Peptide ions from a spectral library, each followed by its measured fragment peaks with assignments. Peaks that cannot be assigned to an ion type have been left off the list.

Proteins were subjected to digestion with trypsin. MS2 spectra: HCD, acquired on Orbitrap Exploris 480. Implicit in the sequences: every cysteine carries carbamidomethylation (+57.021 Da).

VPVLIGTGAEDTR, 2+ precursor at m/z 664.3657
169.133	382 a2;
175.119	336 y1;
197.128	697 b2;
276.166	382 y2;
296.196	265 b3;
310.212	383 PVL internal;
381.286	120 a4;
409.280	318 b4;
423.296	123 PVLI internal;
614.829	174 y12²⁺;
648.294	184 y6;
749.342	156 y7;
806.363	999 y8;
919.446	603 y9;
1032.531	502 y10;
1131.600	225 y11
Match confidence: high, 99%

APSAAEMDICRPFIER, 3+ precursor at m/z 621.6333
102.055	138 E immonium;
104.053	266 M immonium;
120.081	323 F immonium;
141.102	426 a2;
169.097	287 b2;
175.118	388 y1;
228.133	175 a3;
256.129	154 b3;
564.311	137 y4;
668.827	212 y10²⁺;
733.352	324 y11²⁺;
768.869	416 y12²⁺;
804.385	402 y13²⁺;
847.902	999 y14²⁺
Match confidence: high, 99%

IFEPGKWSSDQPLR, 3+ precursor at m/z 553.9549
101.071	293 Q immonium;
102.055	252 E immonium;
120.081	957 F immonium;
159.091	444 W immonium;
175.119	567 y1;
233.164	999 a2;
261.159	565 b2;
283.175	197 PGK internal;
288.202	267 y2;
385.256	190 y3;
513.316	324 y4;
635.830	846 y11²⁺;
691.843	271 y12-NH3²⁺;
988.484	557 y8
Match confidence: high, 99%

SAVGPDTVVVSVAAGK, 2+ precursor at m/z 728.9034
127.087	74 GP-CO internal;
129.102	140 y1-H2O;
131.082	252 a2;
147.113	112 y1;
155.081	70 GP internal;
157.098	59 VG internal;
159.076	552 b2;
204.134	173 y2;
213.087	129 PD internal;
240.135	82 b3-H2O;
258.144	291 b3;
270.109	205 GPD internal;
275.171	158 y3;
287.172	60 a4;
296.126	60 PDT-H2O internal;
297.155	70 b4-H2O;
314.133	84 PDT internal;
315.166	170 b4;
346.208	244 y4;
369.177	99 VGPD internal;
371.155	129 GPDT internal;
413.205	78 PDTV internal;
445.278	72 y5;
532.309	424 y6;
562.818	75 y12-H2O²⁺;
571.823	349 y12²⁺;
591.330	128 y13-H2O²⁺;
600.339	144 y13²⁺;
631.377	502 y7;
649.870	123 y14²⁺;
719.896	54 precursor-H2O²⁺;
829.517	419 y9;
930.560	319 y10;
1045.592	186 y11;
1142.641	687 y12;
1199.662	999 y13;
1298.732	77 y14
Match confidence: high, 99%

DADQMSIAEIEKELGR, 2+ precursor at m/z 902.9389
101.071	97 Q immonium;
159.076	70 a2;
175.119	134 y1;
187.072	137 b2;
232.140	119 y2;
244.093	233 DQ internal;
260.107	35 QM internal;
302.099	165 b3;
315.132	34 ADQ internal;
345.225	132 y3;
402.160	41 a4;
430.154	365 b4;
474.267	138 y4;
544.173	47 b5-NH3;
561.197	216 b5;
602.361	163 y5;
622.849	88 y11²⁺;
630.217	119 b6-H2O;
648.225	121 b6;
688.367	62 y12²⁺;
731.406	233 y6;
743.882	77 y13-NH3²⁺;
752.398	149 y13²⁺;
761.317	58 b7;
809.911	102 y14²⁺;
832.355	75 b8;
844.489	279 y7;
893.934	137 precursor-H2O²⁺;
894.433	170 precursor-NH3²⁺;
973.533	365 y8;
1044.569	999 y9;
1157.654	411 y10;
1244.686	868 y11;
1375.729	334 y12;
1460.658	64 b13;
1503.775	40 y13
Match confidence: high, 99%